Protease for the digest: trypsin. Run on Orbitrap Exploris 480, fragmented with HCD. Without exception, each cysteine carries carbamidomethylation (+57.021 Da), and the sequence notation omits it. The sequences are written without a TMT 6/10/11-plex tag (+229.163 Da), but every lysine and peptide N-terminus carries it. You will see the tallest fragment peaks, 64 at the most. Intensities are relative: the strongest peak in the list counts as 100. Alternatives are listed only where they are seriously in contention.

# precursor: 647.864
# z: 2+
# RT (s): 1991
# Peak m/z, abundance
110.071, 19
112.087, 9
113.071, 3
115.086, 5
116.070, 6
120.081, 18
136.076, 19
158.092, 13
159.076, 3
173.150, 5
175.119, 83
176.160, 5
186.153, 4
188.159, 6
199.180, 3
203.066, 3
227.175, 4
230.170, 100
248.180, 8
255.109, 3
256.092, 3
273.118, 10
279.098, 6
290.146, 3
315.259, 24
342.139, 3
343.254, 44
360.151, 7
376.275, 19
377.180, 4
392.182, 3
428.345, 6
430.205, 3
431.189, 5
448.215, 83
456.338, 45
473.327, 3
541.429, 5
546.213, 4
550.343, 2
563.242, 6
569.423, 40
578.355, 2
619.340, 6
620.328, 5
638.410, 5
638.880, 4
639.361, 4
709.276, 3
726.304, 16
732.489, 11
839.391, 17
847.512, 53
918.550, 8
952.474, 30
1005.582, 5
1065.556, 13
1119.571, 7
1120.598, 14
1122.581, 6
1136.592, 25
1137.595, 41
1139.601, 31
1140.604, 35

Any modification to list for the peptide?
Yes. Modification entry: deamidation on N8.

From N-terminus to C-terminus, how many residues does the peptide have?
9 residues in total.

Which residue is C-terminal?
R = arginine.

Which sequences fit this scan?
1. LLIYDASN[Deamidated]R | 99%

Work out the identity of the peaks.
175.119 -> y1, 290.146 -> y2, 377.180 -> y3, 448.215 -> y4, 563.242 -> y5, 726.304 -> y6, 839.391 -> y7, 952.474 -> y8, 343.254 -> b1, 456.338 -> b2, 569.423 -> b3, 732.489 -> b4, 847.512 -> b5, 918.550 -> b6, 1005.582 -> b7, 158.092 -> y1-NH3, 273.118 -> y2-NH3, 360.151 -> y3-NH3, 430.205 -> y4-H2O, 431.189 -> y4-NH3, 546.213 -> y5-NH3, 709.276 -> y6-NH3, 315.259 -> a1, 428.345 -> a2, 541.429 -> a3, 159.076 -> internal-AS, 199.180 -> internal-LI-CO, 203.066 -> internal-SN[Deamidated], 227.175 -> internal-LI, 279.098 -> internal-YD, 392.182 -> internal-IYD, 112.087 -> immonium R-NH3, 136.076 -> immonium Y, 230.170 -> intact tag